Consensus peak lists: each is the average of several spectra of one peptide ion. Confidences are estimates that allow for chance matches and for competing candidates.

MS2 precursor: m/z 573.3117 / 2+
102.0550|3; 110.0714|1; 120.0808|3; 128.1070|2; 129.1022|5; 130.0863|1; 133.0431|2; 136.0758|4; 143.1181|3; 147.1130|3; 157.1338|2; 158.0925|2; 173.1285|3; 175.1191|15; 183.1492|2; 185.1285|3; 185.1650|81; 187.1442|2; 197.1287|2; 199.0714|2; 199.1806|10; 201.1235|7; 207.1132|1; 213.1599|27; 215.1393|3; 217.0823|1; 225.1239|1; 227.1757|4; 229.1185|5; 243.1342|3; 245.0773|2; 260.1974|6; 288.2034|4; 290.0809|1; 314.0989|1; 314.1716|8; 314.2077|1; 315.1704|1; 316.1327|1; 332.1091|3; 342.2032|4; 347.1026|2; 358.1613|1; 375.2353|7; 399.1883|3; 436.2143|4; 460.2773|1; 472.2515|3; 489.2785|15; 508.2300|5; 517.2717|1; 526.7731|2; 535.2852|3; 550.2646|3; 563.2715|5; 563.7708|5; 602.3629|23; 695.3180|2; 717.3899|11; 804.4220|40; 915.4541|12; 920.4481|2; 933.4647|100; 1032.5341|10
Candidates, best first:
- LVESDINSLR (prob. 50%)
- LVESDINSIR (prob. 50%)
Ion assignments for the leading candidate:
933.46 → y8
185.17 → a2
804.42 → y7
213.16 → b2
602.36 → y5
175.12 → y1
489.28 → y4
915.45 → y8-H2O
717.39 → y6
1032.53 → y9
375.24 → y3
201.12 → SL internal
229.12 → VE internal
288.20 → y2
342.20 → b3
472.25 → y4-NH3
173.13 → SL-CO internal
102.06 → immonium E
332.11 → ESD internal
199.07 → ES-H2O internal
158.09 → y1-NH3
314.21 → a3
314.10 → ESD-H2O internal
217.08 → ES internal
315.17 → INS internal

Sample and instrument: Sample source (organism): Homo sapiens. Fragmentation = HCD.